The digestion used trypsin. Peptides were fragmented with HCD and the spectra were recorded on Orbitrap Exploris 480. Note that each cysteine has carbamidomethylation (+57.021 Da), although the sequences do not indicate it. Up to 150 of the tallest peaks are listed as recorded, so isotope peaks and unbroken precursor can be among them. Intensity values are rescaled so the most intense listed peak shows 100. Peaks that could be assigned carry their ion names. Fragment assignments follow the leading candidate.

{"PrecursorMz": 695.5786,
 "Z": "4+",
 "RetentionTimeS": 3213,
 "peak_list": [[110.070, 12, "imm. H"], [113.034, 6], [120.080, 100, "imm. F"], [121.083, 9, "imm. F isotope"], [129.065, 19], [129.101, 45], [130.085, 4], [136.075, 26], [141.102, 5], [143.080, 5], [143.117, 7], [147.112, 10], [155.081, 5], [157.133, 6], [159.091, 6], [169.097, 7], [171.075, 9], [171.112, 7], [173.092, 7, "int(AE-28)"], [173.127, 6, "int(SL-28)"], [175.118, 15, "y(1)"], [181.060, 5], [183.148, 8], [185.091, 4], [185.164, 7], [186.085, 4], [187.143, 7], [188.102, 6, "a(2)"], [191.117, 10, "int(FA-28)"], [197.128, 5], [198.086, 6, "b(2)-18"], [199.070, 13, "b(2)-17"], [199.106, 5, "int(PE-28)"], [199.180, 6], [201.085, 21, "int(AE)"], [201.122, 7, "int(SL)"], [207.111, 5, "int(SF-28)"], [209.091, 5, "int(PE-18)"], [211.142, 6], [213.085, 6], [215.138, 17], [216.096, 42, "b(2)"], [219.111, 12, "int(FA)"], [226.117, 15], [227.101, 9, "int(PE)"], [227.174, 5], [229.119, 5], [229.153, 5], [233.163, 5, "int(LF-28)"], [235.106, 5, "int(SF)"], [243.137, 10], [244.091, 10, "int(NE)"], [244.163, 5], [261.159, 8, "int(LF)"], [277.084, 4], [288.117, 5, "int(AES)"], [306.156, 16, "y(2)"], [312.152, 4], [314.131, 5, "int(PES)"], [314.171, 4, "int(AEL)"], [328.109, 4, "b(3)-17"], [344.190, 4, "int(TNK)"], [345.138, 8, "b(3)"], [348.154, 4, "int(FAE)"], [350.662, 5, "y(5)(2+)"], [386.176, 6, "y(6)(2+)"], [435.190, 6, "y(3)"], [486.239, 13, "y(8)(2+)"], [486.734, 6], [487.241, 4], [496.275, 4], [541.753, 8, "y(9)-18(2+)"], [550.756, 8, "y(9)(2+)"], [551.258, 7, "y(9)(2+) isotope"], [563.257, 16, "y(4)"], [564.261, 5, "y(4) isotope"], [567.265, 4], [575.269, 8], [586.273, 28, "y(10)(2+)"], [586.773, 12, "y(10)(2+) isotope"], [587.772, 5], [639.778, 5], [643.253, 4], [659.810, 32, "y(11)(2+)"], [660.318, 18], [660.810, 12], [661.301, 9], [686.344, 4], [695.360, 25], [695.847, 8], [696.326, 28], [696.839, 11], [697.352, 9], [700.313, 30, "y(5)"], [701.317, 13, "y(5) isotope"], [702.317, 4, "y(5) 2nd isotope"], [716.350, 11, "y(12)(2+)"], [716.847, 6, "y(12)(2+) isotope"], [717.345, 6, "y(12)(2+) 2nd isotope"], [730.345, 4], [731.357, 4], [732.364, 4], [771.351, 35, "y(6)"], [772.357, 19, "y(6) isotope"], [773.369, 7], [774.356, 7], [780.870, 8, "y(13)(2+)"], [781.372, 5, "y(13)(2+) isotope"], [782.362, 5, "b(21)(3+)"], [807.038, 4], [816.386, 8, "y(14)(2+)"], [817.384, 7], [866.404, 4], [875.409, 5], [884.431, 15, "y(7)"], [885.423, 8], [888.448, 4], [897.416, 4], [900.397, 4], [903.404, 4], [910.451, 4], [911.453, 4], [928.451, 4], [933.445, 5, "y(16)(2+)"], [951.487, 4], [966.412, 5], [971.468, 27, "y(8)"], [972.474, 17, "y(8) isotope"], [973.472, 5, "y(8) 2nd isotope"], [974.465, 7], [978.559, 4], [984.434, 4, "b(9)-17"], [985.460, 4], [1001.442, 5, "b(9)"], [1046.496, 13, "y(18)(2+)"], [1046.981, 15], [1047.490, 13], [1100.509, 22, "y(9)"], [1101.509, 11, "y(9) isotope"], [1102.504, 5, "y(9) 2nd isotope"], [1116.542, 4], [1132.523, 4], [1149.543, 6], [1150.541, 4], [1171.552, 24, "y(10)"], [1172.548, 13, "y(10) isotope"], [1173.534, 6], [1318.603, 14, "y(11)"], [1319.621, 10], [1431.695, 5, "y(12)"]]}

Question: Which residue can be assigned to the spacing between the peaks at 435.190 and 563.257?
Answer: Measured gap 128.067 versus residue mass 128.059: a match to glutamine (Q).

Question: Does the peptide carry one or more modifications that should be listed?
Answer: No modifications to list.

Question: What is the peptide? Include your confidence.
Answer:
1. TNETNKPESFAELFAESLAHQEMR 99%

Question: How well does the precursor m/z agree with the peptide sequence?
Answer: Error in ppm: -2.4 (calculated m/z 695.5803).

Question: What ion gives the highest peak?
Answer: At m/z 120.080 the ion is imm. F, which denotes the immonium ion of phenylalanine.

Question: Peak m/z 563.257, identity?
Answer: m/z: 563.257 | Ion: y(4) | Description: the last 4 residues (QEMR), charge 1+